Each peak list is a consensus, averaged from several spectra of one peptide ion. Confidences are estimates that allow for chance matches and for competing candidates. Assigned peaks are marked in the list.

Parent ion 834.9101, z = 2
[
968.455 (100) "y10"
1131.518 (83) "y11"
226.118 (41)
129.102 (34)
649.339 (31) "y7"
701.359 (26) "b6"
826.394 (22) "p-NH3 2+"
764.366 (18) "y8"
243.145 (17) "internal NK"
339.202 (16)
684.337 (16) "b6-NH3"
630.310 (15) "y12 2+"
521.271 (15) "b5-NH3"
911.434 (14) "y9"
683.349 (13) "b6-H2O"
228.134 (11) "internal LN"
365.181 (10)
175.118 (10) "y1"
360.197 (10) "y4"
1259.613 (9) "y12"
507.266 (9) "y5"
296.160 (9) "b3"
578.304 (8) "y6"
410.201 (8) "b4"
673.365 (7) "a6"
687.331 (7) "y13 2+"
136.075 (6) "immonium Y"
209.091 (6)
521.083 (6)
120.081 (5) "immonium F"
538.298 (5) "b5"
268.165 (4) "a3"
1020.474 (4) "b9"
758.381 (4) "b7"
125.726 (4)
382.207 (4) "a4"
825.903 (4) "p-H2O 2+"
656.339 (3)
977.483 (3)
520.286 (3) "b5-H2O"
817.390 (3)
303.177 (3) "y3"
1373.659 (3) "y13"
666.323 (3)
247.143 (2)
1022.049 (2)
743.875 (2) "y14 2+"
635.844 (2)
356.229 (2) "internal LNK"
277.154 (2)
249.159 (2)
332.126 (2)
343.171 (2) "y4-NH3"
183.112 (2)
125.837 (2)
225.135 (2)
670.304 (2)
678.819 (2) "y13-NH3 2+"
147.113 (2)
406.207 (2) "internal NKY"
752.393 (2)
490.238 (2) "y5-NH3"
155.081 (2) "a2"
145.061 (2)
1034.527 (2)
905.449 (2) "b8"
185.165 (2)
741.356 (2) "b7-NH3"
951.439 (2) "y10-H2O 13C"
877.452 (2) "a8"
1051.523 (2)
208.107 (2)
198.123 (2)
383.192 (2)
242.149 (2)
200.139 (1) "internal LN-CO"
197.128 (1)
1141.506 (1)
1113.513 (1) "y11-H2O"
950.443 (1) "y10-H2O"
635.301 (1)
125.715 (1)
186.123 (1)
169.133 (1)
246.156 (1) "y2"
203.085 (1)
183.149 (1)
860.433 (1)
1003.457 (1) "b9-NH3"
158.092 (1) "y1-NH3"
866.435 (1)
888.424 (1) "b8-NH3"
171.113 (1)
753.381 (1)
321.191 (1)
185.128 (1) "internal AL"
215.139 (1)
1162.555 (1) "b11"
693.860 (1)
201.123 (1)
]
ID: Q(-17.03)ALNKYGFDAAFGGAR (confidence 0.99)
Mods: cyclisation to pyroglutamate on Q1
Calculated monoisotopic mass: 1667.8056 Da
Backbone bonds with an ion: 14 of 15
Protein: Sulfate adenylyltransferase subunit 2 (cysD, P21156)
Protein positions: 121-136
Stretches of unproven order: Q1-A2

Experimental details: Species: Escherichia coli. Fragmentation was done with HCD.